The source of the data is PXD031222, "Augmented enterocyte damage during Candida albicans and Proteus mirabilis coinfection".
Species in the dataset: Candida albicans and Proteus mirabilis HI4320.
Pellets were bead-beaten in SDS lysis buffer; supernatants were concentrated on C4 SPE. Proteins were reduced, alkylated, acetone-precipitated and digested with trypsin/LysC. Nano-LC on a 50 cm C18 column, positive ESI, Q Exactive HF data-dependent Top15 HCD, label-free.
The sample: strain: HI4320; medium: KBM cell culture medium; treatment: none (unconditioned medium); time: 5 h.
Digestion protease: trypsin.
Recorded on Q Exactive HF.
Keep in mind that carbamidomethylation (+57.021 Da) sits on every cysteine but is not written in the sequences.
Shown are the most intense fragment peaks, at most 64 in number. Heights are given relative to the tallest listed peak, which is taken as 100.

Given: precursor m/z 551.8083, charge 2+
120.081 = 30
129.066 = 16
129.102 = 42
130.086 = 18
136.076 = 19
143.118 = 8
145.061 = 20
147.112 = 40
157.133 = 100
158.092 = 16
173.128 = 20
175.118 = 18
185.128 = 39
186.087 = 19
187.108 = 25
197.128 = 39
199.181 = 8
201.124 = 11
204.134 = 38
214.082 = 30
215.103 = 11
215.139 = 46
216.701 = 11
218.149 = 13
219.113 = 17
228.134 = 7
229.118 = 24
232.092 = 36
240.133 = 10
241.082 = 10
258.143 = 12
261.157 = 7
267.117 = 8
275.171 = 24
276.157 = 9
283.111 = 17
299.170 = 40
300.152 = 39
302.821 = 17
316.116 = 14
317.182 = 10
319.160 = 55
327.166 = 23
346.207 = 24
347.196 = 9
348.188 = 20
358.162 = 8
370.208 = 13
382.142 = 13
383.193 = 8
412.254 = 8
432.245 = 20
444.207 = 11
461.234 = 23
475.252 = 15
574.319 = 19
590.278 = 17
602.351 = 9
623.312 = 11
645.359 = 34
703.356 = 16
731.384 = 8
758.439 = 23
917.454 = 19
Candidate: SGSLIAINAEK (confidence 99%)
Molecular formula: C47H83N13O17; Intensity explained: 31%; Protein match: UDP-N-acetyl-D-mannosaminuronic acid transferase (wecG, B4F1W8); Taxon: Proteus mirabilis; Observed mass: 1101.602 Da
Ions assigned: 147.112 is y1+, 276.157 is y2+, 347.196 is y3+, 461.234 is y4+, 574.319 is y5+, 645.359 is y6+, 758.439 is y7+, 145.061 is b2+, 232.092 is b3+, 129.102 is y1-H2O+, 130.086 is y1-NH3+, 258.143 is y2-H2O+, 444.207 is y4-NH3+, 214.082 is b3-H2O+, 327.166 is b4-H2O+, 299.170 is internal-AIN, 370.208 is internal-AINA, 412.254 is internal-IAIN
Probably mixed in: AIDVIDEAGAK, 2+, precursor 551.29. Ions: 185.128 is b2+, 218.149 is y2+, 275.171 is y3+, 300.152 is b3+, 346.207 is y4+, 475.252 is y5+, 590.278 is y6+, 703.356 is y7+, 917.454 is y9+